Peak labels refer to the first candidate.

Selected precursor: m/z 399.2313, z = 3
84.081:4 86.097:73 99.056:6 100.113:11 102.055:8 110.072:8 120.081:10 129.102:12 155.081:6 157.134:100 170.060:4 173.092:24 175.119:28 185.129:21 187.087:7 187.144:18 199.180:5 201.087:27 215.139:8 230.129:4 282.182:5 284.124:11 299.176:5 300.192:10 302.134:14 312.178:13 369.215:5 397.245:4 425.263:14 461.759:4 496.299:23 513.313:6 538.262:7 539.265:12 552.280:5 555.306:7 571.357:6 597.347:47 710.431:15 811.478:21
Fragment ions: 175.12 (y1 +R), 312.18 (y2 +H), 425.26 (y3 +I), 496.30 (y4 +A), 597.35 (y5 +T), 299.18 (y5++), 710.43 (y6 +L), 811.48 (y7 +T), 185.13 (b2 +AI), 461.76 (y8-H2O++), 157.13 (a2), 155.08 (int TA-H2O), 173.09 (int TA), 187.14 (int TL-CO), 201.09 (int AE), 215.14 (int TL), 284.12 (int AET-H2O), 302.13 (int AET), 86.10 (imm(L/I)), 102.06 (imm(E)), 110.07 (imm(H))
Top hit: AIAETLTAIHR
Confidence: 0.99
Close rivals: none found
Mods: none
Chemical formula: C52H90N16O16
Calculated mass: 1194.6721 Da
Bonds covered: 8 of 10
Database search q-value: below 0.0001
Source protein: Delta-aminolevulinic acid dehydratase (hemB, Q0RS14)
Taxon: Frankia alni
Observed mass: 1194.672 Da
Residues the ladder does not order: A1-I2, A3-E4

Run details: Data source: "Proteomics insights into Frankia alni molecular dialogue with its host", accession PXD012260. The sample derives from Frankia alni ACN14a. Recorded for this sample: strain: ACN14a. Enzyme: trypsin. Acquisition instrument: Q Exactive.